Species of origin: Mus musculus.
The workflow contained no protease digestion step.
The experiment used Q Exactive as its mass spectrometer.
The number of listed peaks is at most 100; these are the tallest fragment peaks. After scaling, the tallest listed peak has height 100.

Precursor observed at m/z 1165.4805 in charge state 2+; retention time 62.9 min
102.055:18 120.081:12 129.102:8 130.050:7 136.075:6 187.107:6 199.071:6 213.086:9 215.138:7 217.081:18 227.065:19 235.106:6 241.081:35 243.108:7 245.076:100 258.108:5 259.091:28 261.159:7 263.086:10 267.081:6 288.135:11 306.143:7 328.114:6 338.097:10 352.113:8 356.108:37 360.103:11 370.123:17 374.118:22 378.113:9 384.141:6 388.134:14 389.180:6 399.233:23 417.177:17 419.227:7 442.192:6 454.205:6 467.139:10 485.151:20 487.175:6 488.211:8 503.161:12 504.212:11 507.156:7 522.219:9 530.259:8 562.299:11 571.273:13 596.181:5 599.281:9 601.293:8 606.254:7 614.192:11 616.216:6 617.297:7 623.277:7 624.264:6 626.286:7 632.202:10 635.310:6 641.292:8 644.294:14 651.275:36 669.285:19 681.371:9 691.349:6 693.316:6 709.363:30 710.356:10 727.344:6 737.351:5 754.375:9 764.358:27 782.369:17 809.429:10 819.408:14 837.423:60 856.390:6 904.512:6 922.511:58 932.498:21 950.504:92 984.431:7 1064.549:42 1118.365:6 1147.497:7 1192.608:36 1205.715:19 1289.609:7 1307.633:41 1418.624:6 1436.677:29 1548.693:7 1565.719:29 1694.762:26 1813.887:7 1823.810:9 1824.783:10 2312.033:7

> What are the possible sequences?
ELRYFQINQDEEEEEDED
Certainty: 99%

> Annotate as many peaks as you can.
a1 102.055
imm. F 120.081
imm. Y 136.075
a2 215.138
EE-H2O internal 241.081
NQ internal 243.108
y2-H2O 245.076
EE internal 259.091
y2 263.086
DEE-H2O internal 356.108
y3-H2O 360.103
EEE-H2O internal 370.123
DEE internal 374.118
y3 378.113
EEE internal 388.134
b3 399.233
NQDE internal 487.175
DEEE internal 503.161
y4 507.156
b4 562.299
a5 681.371
b5-H2O 691.349
b5 709.363
a6 809.429
b6-H2O 819.408
b6 837.423
a7 922.511
b7-H2O 932.498
b7 950.504
b8 1064.549
b9 1192.608
b10 1307.633
b11 1436.677
b12-NH3 1548.693
b12 1565.719
b13 1694.762
b14 1823.810

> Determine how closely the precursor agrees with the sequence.
With a calculated m/z of 1165.4826, the error comes to -1.8 ppm.

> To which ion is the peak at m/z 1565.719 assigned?
For m/z 1565.719, the assignment is b12: the first 12 residues (ELRYFQINQDEE), charge 1+.